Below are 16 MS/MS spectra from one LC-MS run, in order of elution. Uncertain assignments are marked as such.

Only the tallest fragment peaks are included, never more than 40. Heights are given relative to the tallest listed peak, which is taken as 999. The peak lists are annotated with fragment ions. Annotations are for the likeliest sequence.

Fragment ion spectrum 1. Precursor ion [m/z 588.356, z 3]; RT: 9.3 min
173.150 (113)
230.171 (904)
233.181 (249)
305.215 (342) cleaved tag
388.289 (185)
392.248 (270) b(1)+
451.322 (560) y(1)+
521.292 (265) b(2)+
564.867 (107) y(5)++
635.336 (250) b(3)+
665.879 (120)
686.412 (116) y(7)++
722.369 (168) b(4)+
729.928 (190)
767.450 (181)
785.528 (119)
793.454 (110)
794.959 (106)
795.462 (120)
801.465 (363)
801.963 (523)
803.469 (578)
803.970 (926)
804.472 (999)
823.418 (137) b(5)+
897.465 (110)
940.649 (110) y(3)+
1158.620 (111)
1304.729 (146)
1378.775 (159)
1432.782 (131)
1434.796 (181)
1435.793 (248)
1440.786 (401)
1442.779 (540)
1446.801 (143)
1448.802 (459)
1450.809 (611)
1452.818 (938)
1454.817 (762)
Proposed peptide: (tmtpro)-SENSTGK(tmtpro)K(tmtpro) - secure, 99%
Elemental formula: C57[13C]21H134N14[15N]6O24; Residues the ladder does not order: G6-K7

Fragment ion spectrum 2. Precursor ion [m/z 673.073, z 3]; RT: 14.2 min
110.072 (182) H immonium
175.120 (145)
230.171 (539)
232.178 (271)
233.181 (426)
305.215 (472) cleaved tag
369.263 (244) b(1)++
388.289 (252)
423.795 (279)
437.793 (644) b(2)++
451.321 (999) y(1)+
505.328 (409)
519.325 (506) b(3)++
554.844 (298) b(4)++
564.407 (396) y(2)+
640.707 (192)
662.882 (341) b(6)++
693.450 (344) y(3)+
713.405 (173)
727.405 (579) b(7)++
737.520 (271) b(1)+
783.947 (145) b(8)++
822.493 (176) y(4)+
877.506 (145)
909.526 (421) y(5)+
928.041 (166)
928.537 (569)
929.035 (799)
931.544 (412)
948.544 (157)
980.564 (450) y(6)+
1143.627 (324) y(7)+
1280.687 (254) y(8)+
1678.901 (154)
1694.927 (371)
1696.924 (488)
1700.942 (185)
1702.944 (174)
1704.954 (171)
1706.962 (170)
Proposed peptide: (tmtpro)-K(tmtpro)HYASEEIK(tmtpro) - secure, 99%
Elemental formula: C73[13C]21H152N16[15N]6O25; Residues the ladder does not order: none

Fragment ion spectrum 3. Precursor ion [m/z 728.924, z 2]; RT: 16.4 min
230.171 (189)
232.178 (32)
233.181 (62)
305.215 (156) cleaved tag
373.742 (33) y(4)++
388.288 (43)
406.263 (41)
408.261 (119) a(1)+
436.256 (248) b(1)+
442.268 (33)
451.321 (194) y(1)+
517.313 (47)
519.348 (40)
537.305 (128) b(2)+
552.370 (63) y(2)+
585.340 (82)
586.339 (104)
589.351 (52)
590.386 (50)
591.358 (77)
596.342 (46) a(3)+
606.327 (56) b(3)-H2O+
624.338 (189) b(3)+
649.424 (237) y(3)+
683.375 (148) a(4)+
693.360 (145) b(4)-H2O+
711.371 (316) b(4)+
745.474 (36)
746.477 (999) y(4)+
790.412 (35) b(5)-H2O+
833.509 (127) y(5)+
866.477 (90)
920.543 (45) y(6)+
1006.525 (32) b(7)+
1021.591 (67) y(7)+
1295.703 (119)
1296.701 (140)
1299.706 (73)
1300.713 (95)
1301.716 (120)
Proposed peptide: (tmtpro)-MTSSPPTK(tmtpro) - secure, 99%
Elemental formula: C51[13C]14H111N11[15N]4O19S; Residues the ladder does not order: none

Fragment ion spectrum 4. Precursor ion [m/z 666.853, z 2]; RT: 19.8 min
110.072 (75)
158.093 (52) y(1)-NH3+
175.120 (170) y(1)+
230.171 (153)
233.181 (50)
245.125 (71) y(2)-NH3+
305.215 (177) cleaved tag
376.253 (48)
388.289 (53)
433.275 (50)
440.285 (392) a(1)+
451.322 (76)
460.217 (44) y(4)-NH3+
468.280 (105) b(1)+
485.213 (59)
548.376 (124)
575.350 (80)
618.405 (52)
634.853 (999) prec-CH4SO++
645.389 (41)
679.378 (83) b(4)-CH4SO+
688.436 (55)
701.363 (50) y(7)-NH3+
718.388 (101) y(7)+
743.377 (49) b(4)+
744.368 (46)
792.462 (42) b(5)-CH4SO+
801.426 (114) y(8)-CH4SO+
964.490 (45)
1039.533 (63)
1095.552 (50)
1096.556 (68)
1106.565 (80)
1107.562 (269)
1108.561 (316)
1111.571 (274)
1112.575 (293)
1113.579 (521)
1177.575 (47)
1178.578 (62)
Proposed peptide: (tmtpro)-YM(ox)GALSQSR - secure, 99%
Elemental formula: C50[13C]7H94N14[15N]2O18S; Residues the ladder does not order: G3-A4, L5-S8

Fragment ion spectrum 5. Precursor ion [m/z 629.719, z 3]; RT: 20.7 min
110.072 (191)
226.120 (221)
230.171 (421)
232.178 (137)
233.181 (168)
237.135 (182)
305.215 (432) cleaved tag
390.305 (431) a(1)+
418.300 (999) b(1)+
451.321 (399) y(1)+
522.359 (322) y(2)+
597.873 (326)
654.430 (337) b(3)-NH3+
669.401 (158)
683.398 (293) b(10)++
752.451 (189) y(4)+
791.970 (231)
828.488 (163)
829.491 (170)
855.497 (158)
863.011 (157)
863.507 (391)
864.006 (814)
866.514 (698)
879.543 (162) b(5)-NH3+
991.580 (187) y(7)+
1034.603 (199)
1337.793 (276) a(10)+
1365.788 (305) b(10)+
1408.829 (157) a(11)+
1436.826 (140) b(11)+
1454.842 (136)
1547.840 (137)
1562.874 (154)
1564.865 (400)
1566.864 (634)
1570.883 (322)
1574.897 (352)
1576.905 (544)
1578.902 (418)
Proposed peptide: (tmtpro)-IPRPQPAATEAK(tmtpro) - probable, 90%
Elemental formula: C72[13C]14H145N19[15N]4O23; Residues the ladder does not order: P2-Q5, P6-A8, T9-E10

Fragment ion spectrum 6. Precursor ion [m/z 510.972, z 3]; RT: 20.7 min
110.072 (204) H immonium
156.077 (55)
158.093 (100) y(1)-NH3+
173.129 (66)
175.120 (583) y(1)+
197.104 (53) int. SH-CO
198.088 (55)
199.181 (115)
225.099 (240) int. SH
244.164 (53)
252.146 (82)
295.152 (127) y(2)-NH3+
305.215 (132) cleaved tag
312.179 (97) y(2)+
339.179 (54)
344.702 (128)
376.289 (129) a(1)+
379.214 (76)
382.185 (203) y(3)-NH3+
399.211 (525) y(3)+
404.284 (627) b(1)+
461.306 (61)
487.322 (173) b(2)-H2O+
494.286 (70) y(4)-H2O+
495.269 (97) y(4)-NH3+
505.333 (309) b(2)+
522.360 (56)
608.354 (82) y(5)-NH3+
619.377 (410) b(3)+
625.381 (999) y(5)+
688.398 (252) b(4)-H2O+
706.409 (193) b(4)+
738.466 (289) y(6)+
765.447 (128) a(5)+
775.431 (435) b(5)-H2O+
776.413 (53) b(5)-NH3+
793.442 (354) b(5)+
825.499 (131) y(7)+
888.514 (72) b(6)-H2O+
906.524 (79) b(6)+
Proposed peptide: (tmtpro)-VTNSSIIISHR - secure, 99%
Elemental formula: C60[13C]7H116N18[15N]2O20; Residues the ladder does not order: none

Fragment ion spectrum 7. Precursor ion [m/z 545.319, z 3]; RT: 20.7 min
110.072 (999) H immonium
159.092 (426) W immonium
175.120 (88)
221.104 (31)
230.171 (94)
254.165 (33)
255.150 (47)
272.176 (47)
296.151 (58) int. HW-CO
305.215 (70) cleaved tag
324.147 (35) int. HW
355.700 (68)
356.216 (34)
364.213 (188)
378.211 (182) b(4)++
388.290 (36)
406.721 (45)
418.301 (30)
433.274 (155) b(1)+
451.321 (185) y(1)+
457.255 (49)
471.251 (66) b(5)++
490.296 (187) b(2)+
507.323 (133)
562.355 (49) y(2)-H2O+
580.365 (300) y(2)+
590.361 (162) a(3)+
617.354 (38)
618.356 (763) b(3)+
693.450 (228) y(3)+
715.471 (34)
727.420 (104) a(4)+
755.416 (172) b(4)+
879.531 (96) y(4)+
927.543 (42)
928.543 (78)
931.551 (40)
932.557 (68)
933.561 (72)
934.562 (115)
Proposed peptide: (tmtpro)-QGQHWLEK(tmtpro) - secure, 99%
Elemental formula: C62[13C]14H118N16[15N]4O19; Residues the ladder does not order: none

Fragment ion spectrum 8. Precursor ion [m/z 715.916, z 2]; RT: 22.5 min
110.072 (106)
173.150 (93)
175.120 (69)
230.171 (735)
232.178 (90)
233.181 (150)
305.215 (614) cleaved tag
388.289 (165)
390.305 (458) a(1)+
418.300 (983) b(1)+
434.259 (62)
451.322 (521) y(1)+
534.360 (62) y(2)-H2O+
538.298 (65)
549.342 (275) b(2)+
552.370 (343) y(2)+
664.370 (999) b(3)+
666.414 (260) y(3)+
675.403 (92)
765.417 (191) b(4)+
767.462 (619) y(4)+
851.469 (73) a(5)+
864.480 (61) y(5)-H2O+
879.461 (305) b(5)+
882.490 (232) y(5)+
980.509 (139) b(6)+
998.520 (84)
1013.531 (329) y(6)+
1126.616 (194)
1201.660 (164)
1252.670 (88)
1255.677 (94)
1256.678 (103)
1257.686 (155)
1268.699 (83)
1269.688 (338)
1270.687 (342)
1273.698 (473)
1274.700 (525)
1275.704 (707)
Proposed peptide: (tmtpro)-LMDTNTK(tmtpro) - secure, 99%
Elemental formula: C49[13C]14H109N11[15N]4O19S; Residues the ladder does not order: none

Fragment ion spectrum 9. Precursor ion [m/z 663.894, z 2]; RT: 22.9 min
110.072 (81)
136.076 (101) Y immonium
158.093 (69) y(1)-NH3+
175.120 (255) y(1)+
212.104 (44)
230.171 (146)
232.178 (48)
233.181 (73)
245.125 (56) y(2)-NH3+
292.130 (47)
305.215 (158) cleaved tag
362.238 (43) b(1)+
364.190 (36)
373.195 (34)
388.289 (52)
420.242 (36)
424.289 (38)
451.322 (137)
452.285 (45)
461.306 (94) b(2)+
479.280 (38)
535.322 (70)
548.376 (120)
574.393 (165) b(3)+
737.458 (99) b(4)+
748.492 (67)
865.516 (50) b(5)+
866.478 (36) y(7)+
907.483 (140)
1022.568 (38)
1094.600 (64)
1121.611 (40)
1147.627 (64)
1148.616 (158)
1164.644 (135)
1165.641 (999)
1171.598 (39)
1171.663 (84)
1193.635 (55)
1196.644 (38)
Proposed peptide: (tmtpro)-GVLYQTVSR - secure, 99%
Elemental formula: C53[13C]7H100N14[15N]2O17; Residues the ladder does not order: T6-S8

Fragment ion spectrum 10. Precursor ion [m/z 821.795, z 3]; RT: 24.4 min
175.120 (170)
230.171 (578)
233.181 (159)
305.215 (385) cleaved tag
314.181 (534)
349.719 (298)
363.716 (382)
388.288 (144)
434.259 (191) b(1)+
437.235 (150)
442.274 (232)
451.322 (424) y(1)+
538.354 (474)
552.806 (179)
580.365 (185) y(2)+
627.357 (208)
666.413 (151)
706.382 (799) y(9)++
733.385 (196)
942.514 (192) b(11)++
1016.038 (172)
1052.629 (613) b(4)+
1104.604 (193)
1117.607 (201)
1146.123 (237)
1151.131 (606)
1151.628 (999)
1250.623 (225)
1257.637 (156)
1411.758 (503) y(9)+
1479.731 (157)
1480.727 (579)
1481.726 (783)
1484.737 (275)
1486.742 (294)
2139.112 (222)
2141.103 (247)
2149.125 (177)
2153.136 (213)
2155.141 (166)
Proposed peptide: (tmtpro)-EK(tmtpro)ADWSSLSRDEK(tmtpro) - probable, 90%
Elemental formula: C89[13C]21H178N22[15N]6O34; Residues the ladder does not order: K2-D4, W5-D11

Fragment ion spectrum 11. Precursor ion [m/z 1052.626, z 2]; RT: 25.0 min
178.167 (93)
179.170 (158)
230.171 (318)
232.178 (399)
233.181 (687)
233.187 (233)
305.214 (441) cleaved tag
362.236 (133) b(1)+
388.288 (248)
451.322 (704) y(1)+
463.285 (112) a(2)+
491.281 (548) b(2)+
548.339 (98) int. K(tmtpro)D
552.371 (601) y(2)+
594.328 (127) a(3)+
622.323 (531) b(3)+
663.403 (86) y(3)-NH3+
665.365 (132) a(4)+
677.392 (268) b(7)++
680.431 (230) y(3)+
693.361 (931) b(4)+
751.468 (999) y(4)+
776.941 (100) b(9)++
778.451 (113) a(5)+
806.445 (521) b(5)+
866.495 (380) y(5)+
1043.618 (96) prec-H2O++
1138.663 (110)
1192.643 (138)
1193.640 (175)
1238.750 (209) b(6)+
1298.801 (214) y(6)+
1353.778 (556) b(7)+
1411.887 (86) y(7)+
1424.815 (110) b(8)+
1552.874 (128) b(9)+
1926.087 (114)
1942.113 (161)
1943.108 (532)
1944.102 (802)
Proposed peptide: (tmtpro)-GEMAIK(tmtpro)DAQTK(tmtpro) - secure, 99%
Elemental formula: C73[13C]21H161N17[15N]6O27S; Residues the ladder does not order: none

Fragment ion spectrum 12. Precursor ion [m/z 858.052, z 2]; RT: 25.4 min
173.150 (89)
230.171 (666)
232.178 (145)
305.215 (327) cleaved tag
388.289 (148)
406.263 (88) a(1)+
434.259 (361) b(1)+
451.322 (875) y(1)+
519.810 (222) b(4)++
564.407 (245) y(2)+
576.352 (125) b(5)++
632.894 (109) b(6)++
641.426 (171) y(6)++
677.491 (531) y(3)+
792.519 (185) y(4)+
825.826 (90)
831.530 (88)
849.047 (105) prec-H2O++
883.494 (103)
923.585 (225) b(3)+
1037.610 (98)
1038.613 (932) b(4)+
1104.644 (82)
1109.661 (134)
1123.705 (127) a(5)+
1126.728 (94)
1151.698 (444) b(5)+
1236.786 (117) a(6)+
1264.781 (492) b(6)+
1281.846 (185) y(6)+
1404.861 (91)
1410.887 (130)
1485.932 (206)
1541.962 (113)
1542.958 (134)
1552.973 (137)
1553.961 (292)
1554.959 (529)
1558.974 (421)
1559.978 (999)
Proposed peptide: (tmtpro)-EGK(tmtpro)DLIK(tmtpro) - secure, 99%
Elemental formula: C59[13C]21H138N12[15N]6O21; Residues the ladder does not order: G2-K3

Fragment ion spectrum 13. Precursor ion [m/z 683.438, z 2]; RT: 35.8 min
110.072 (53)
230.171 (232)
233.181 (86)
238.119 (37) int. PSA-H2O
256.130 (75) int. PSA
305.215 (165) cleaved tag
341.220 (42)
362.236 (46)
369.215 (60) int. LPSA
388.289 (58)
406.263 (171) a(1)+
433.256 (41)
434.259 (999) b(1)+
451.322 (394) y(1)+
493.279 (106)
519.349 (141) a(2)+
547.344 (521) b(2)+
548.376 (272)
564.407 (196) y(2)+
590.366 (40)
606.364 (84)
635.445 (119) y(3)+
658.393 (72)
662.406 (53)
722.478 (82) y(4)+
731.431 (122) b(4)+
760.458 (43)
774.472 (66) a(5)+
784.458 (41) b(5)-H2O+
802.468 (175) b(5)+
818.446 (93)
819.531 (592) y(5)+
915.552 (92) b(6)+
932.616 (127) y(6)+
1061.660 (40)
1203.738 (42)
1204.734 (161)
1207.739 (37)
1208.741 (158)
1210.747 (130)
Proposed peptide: (tmtpro)-ELPSALK(tmtpro) - outside chance, 35% / (tmtpro)-ELPSAIK(tmtpro) - outside chance, 30% / (tmtpro)-EIPSALK(tmtpro) - outside chance, 30%
I/L variants: identical fragment masses.

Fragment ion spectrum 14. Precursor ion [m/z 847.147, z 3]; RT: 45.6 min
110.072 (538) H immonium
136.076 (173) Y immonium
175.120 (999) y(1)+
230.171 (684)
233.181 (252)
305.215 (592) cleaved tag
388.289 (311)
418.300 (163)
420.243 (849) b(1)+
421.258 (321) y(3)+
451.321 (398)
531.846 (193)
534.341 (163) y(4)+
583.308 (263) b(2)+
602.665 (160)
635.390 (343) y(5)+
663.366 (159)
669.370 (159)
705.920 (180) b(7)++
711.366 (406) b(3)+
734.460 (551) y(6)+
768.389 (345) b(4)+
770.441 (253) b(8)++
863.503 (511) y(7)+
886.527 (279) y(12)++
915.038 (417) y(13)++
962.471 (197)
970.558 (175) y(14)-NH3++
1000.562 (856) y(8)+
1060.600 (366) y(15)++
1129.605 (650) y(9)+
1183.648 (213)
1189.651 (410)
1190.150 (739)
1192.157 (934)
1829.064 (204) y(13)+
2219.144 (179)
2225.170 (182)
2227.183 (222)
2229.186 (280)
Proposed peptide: (tmtpro)-DYQGPLK(tmtpro)EHEVTIFVR - secure, 99%
Elemental formula: C104[13C]14H185N25[15N]4O32; Residues the ladder does not order: P5-K7, F14-V15

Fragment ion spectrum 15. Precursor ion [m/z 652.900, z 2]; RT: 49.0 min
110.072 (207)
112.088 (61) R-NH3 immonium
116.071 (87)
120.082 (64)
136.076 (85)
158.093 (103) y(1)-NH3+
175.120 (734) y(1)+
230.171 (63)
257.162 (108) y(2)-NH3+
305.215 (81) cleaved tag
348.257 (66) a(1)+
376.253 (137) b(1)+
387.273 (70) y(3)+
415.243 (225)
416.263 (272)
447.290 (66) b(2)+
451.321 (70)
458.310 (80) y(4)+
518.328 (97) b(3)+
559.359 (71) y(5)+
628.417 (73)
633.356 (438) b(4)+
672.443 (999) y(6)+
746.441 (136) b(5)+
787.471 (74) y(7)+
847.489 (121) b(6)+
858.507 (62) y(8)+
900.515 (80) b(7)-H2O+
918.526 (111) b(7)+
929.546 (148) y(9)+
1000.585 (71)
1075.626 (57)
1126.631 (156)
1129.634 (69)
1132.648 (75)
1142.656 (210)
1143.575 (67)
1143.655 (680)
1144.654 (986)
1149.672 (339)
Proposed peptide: (tmtpro)-AAADLTALVR - secure, 99%
Elemental formula: C51[13C]7H102N14[15N]2O17; Residues the ladder does not order: L8-V9

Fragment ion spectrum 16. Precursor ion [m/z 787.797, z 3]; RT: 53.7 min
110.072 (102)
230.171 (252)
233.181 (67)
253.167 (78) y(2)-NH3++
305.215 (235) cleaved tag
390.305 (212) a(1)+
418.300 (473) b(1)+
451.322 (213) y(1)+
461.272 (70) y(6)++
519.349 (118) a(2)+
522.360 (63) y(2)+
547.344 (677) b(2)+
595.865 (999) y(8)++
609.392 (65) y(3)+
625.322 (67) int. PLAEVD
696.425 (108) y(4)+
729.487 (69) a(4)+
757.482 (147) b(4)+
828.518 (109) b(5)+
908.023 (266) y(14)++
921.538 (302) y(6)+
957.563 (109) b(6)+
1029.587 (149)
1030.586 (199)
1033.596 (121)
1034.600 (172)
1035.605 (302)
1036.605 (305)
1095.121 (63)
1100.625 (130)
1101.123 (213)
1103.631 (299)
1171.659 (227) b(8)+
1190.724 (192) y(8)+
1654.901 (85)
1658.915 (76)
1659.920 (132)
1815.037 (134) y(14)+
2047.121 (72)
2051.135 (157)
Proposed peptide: (tmtpro)-LEPLAEVDLRPQSSAK(tmtpro) - secure, 99%
Elemental formula: C92[13C]14H179N23[15N]4O32; Residues the ladder does not order: P3-L4, V7-D8, L9-R10, P11-Q12

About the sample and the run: Derived from Mus musculus. The study examines how protein solubility changes in mouse liver with age, profiling soluble and insoluble (insolubilome) protein fractions. Liver tissue fractions from mice of different ages were TMT 18-plex labelled, pooled and fractionated, so each run holds all conditions. Liver fractions run on short gels, in-gel trypsin digestion, TMT 18-plex labelling, pooled, basic pH reverse-phase offline fractionation, nano C18 acidic LC-MS/MS (90 min) in data-dependent HCD mode. Sample details: run type: fraction series; material: liver; fraction: 48. Digestion protease: trypsin. Which instrument and fragmentation? Orbitrap Exploris 480 and HCD.